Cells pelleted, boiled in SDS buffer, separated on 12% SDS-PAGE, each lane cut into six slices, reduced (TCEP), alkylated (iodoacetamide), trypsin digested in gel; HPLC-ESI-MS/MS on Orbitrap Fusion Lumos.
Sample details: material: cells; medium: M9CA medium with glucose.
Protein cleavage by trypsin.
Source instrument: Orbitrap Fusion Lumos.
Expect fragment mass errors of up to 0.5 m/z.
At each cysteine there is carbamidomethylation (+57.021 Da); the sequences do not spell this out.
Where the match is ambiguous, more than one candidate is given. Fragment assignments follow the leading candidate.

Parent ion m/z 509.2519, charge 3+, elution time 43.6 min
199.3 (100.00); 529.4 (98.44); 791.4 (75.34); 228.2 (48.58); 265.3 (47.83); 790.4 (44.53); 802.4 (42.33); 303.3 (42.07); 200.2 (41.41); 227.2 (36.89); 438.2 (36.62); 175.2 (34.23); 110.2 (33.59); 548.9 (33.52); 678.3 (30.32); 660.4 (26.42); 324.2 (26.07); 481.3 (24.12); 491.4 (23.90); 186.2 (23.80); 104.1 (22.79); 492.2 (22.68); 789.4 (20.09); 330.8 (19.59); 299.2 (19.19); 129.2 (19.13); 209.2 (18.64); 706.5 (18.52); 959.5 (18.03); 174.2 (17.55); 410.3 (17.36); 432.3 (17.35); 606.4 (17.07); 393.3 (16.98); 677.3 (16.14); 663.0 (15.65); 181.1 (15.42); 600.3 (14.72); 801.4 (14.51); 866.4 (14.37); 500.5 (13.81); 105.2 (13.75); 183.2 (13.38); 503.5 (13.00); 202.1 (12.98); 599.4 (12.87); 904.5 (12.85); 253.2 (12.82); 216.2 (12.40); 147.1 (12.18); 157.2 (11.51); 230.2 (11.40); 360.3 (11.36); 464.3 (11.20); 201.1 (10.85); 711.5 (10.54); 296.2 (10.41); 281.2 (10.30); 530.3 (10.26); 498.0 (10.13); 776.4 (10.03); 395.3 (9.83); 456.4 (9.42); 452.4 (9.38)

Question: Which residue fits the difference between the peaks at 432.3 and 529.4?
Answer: A gap of 97.1 fits proline (P), residue mass 97.1.

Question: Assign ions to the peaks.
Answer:
529.4: y(4)
265.3: y(4)++
303.3: y(2)
175.2: y(1)
110.2: imm(H)
548.9: y(9)++
660.4: y(5)
104.1: imm(M)
789.4: y(6)
330.8: y(5)++
706.5: y(12)++
959.5: y(8)
174.2: a(2)
432.3: y(3)
606.4: y(10)++
663.0: y(11)++
866.4: b(8)
503.5: precursor-H2O+++
202.1: b(2)
157.2: y(1)-H2O
530.3: y(4) isotope
395.3: y(6)++

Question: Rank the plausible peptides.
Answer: NSLDHGIEMPEKR [99%]

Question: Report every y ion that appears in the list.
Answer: y1, y2, y3, y4, y5, y6, y8, y9, y10, y11 and y12.

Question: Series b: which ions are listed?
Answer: b2 and b8.